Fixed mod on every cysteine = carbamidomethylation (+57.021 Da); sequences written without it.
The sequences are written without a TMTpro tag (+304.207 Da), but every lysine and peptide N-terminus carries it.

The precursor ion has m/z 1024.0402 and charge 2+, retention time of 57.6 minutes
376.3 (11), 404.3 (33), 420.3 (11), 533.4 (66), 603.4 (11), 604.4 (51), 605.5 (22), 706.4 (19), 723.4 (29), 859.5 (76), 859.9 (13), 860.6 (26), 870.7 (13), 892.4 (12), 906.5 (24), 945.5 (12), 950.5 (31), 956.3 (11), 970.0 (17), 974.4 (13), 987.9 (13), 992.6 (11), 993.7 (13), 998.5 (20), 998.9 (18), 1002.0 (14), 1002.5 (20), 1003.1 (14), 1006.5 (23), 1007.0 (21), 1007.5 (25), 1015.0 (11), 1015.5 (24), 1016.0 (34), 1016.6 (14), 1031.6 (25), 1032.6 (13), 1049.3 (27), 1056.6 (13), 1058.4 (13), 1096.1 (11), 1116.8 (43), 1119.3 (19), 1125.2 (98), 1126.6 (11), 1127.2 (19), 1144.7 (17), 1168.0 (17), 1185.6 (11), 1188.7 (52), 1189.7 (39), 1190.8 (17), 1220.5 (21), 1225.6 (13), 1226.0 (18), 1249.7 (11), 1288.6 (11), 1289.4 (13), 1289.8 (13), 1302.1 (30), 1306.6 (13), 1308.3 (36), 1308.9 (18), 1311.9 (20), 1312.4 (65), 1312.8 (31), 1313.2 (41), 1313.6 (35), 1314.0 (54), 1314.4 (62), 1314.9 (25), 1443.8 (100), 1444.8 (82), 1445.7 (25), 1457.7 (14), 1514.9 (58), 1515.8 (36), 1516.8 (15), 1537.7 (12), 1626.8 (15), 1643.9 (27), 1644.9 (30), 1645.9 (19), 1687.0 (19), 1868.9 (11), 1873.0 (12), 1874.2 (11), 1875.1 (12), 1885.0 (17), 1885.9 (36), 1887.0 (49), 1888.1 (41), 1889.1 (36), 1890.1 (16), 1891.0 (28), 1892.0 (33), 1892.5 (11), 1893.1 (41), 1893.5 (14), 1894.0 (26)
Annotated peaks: y8+ 859.5, y9+ 974.4, y10+ 1031.6, y11+ 1144.7, y14+ 1443.8, y15+ 1514.9, y16+ 1643.9, b1+ 404.3, b2+ 533.4, b3+ 604.4, b7+ 1016.6, b9+ 1188.7, b16+ 1873.0, y11-H2O+ 1126.6, y16-NH3+ 1626.8, b12-NH3+ 1457.7, a1+ 376.3, precursor-H2O++ 1015.0, b3+ 13C 605.5, y10+ 13C 1032.6, b9+ 13C 1189.7, y14+ 13C 1444.8, y15+ 13C 1515.8, y16+ 13C 1644.9, b16+ 13C 1874.2
Proposed peptide: VEAPTTLGDNTAANNVR
How sure: high, 99%
Monoisotopic mass: 2046.0666 Da | Bonds covered: 8 of 16 | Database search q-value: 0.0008 | Neutral mass: 2046.066 Da

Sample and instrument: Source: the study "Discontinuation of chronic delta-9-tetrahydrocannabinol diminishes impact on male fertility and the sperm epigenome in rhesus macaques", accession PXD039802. Sample origin: Macaca mulatta. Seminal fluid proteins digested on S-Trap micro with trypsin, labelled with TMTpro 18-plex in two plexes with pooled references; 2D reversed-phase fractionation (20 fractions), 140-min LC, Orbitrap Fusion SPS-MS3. Conditions of this sample: run type: fraction series; material: seminal fluid; mixed conditions: pre-THC, moderate THC, heavy THC and post-discontinuation samples plus pooled reference. Proteins were proteolysed with trypsin. Mass spectrometer used: Orbitrap Fusion. Expect fragment mass errors of up to 0.5 m/z.